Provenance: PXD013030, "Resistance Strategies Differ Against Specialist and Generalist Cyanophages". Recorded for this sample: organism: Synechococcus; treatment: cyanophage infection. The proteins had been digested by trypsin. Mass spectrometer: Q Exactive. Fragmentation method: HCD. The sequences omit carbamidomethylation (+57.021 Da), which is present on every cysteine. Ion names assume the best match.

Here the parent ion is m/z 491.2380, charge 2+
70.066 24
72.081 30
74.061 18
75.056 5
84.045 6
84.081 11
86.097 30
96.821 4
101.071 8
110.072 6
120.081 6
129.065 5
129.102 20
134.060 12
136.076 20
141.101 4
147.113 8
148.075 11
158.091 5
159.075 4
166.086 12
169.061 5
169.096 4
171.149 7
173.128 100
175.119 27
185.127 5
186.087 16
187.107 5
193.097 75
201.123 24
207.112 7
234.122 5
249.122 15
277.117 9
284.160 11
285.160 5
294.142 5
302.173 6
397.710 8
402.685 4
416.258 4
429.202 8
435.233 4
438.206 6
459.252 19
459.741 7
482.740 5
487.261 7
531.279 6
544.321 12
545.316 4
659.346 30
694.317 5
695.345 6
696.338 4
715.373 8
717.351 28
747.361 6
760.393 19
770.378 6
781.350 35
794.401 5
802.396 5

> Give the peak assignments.
  173.128 a2
  781.350 y7
  72.081 imm(V)
  86.097 imm(L/I)
  717.351 y7-CH4SO
  175.119 y1
  201.123 b2
  74.061 a1
  694.317 y6
  158.091 y1-NH3
  435.233 y3

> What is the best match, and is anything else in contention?
TVSGSDLM[Oxidation]R (good)